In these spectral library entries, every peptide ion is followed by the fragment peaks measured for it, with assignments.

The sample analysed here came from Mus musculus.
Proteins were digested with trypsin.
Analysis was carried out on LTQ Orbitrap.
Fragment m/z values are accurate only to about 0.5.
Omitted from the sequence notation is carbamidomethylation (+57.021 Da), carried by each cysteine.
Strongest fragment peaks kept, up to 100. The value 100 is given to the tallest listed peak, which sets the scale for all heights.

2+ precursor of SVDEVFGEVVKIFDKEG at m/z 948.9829
(333.25; 7) y(3)
(412.97; 7) b(4)-H2O
(430.33; 8)
(448.28; 13) y(4)
(459.41; 8)
(483.81; 12)
(511.52; 13)
(512.19; 9) b(5)-H2O
(513.36; 10)
(577.45; 12)
(582.57; 9)
(595.43; 27)
(600.84; 7)
(603.47; 7)
(632.11; 18)
(634.70; 7)
(641.26; 8)
(660.96; 7)
(675.50; 9)
(684.59; 12)
(706.22; 8) a(7)
(708.41; 11) y(6)
(756.63; 8)
(759.48; 15)
(762.51; 7)
(772.43; 9)
(773.39; 8)
(798.61; 33) y(14)²⁺
(830.82; 10)
(836.56; 20) y(7)
(837.41; 8) y(7) isotope
(845.42; 27)
(856.48; 33)
(860.87; 9)
(866.07; 8)
(874.72; 9)
(877.53; 11)
(888.31; 17)
(889.77; 100)
(890.79; 9)
(895.02; 12)
(896.49; 13)
(899.05; 10)
(902.25; 21)
(902.98; 22)
(903.69; 7)
(904.62; 11)
(911.57; 73) b(16)²⁺
(912.67; 31)
(913.33; 10)
(916.34; 24)
(918.55; 13)
(919.39; 8)
(922.88; 9)
(923.70; 11)
(926.99; 13)
(930.65; 14)
(931.33; 7)
(932.94; 15)
(934.13; 39)
(935.49; 21) y(8)
(936.69; 11) y(8) isotope
(937.83; 11)
(939.19; 11)
(940.10; 12) prec-H2O²⁺
(941.12; 7)
(962.33; 7) b(9)
(963.37; 9)
(1024.10; 9)
(1035.40; 7)
(1042.18; 7)
(1043.38; 9) b(10)-H2O
(1045.11; 10)
(1053.83; 9)
(1058.36; 12)
(1061.29; 24) b(10)
(1062.57; 25)
(1099.06; 7)
(1134.33; 11)
(1145.68; 16)
(1163.71; 12) y(10)
(1189.86; 8)
(1220.75; 19) y(11)
(1221.45; 7)
(1228.17; 8)
(1229.71; 8)
(1285.38; 7) b(12)-NH3
(1289.64; 9)
(1292.82; 13)
(1294.44; 8)
(1302.38; 22) b(12)
(1303.86; 38)
(1367.58; 41) y(12)
(1368.63; 11) y(12) isotope
(1369.54; 7)
(1449.44; 25)
(1450.91; 16)
(1564.51; 44) b(14)
(1565.54; 30) b(14) isotope
(1566.54; 16)
Certainty: firm

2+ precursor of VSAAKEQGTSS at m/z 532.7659
(174.61; 8)
(248.51; 5)
(252.06; 6)
(256.03; 5)
(257.33; 8)
(258.21; 8)
(286.12; 5)
(302.69; 5)
(303.46; 9)
(304.30; 8)
(314.95; 14)
(329.27; 11) b(4)
(333.09; 6)
(338.02; 5)
(339.61; 5)
(343.08; 5)
(358.70; 5)
(359.36; 6)
(361.41; 10)
(363.15; 6)
(368.50; 9)
(370.94; 6)
(380.22; 8)
(383.19; 5)
(386.25; 8)
(387.14; 5)
(418.18; 6)
(426.31; 6)
(433.24; 10)
(440.11; 23)
(443.11; 13)
(443.77; 7)
(445.45; 8)
(447.40; 11)
(452.18; 8)
(454.25; 5)
(456.17; 12)
(459.18; 12)
(461.67; 9)
(462.42; 14)
(463.17; 9)
(465.29; 13)
(467.74; 5)
(470.04; 7)
(471.16; 20)
(472.03; 11)
(473.21; 11)
(474.30; 14)
(478.46; 8)
(480.15; 43)
(480.92; 9)
(487.37; 11)
(488.57; 14)
(490.73; 6)
(492.93; 7)
(495.63; 6)
(497.56; 15)
(498.21; 16)
(500.42; 20)
(501.75; 13)
(503.05; 6)
(505.61; 18)
(506.61; 11)
(507.61; 10)
(509.40; 18)
(511.05; 27)
(511.84; 11)
(513.58; 14)
(514.57; 96)
(515.38; 73)
(516.28; 30)
(517.22; 24)
(518.15; 30)
(519.30; 8)
(520.12; 13)
(522.16; 8)
(523.08; 30)
(524.08; 100) prec-H2O²⁺
(525.01; 14)
(603.76; 6)
(642.07; 7)
(658.73; 7)
(685.22; 6)
(703.11; 7)
(714.47; 20) b(7)
(715.41; 13)
(716.74; 8)
(720.25; 5)
(736.57; 23) y(7)
(749.75; 5)
(750.85; 7)
(806.63; 6)
(807.43; 9) y(8)
(856.31; 6)
(872.50; 20) b(9)
(873.34; 8) b(9) isotope
(878.50; 22) y(9)
(879.52; 15) y(9) isotope
(947.61; 7)
(965.42; 5) y(10)
Certainty: firm